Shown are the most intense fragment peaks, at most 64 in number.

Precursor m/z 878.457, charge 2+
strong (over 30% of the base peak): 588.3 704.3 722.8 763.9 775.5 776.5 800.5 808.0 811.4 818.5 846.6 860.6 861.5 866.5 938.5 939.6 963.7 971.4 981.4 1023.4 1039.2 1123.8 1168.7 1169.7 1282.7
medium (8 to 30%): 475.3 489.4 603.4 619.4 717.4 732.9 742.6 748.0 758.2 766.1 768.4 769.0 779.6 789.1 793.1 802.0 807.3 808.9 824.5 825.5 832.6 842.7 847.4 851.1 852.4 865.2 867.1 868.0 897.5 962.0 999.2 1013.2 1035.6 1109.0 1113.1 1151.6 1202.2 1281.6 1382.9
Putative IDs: {"LVDFIETYATDLLDK": 0.99}
Calculated monoisotopic mass: 1754.8978 Da
Share of listed intensity explained: 31%
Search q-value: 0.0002
Protein match: Uncharacterized protein (KP509_03G030100, A0A8T2V668)
Order not fixed by the main ion series: L1-F4, D11-K15
Annotation: 475.3 b(4), 588.3 b(5), 603.4 y(5), 704.3 y(6), 717.4 b(6), 775.5 y(7), 776.5 y(7)+i, 818.5 b(7), 938.5 y(8), 981.4 b(8), 1151.6 y(10)-NH3, 1168.7 y(10), 1169.7 y(10)+i, 1281.6 y(11)

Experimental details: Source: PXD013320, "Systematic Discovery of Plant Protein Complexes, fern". Taxonomy: Ceratopteris richardii. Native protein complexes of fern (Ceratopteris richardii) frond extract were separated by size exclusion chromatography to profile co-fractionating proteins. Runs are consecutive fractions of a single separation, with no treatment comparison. Sample conditions: run type: fraction series; material: frond extract; extract: native extract, size exclusion chromatography. Digestion: trypsin. The peptides were measured on Orbitrap Fusion. Low-resolution MS/MS; allow 0.5 m/z on fragment masses.